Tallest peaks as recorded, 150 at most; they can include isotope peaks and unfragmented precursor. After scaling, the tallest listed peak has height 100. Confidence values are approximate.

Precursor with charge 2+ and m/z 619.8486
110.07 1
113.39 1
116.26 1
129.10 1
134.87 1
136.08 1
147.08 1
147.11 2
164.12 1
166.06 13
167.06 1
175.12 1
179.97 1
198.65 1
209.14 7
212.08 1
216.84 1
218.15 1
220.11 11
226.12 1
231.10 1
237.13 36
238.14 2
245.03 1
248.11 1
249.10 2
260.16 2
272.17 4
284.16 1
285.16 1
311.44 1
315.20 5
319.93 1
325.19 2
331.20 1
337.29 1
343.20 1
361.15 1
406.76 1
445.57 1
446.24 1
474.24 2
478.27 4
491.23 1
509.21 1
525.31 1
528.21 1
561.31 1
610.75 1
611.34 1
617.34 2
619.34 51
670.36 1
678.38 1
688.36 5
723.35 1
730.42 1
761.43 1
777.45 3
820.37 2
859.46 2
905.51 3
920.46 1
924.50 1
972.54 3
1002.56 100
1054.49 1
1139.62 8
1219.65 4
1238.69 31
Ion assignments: 147.11 [y1+], 218.15 [y2+], 315.20 [y3+], 478.27 [y4+], 678.38 [y6+], 777.45 [y7+], 905.51 [y8+], 1002.56 [y9+], 1139.62 [y10+], 237.13 [b2+], 561.31 [b5+], 761.43 [b7+], 924.50 [b8+], 129.10 [y1-H2O+], 209.14 [a2+], 611.34 [precursor-NH3++], 1238.69 [precursor+], 226.12 [internal PQ], 325.19 [internal PQV], 525.31 [internal PQVTV], 688.36 [internal PQVTVY], 110.07 [imm. H], 136.08 [imm. Y], 238.14 [b2+ isotope]
Top hit: VHPQVTVYPAK (prob. 99%)
Formula: C58H91N15O15
Calculated mass: 1237.6819 Da
Intensity explained: 65%
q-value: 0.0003
Protein's organism: Homo sapiens
Order taken from the database: T6-V7

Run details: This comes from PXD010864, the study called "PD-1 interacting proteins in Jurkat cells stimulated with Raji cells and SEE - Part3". The biological source of the sample is Homo sapiens. The sample: strain: Jurkat T cells with Raji B cells; material: cell lysate; extract: Strep-Tactin affinity purification of PD-1 complexes. Digestion was done with trypsin. The mass spectrometer was Orbitrap Fusion Lumos. Fragment peaks have been charge-reduced to 1+ wherever their charge could be determined.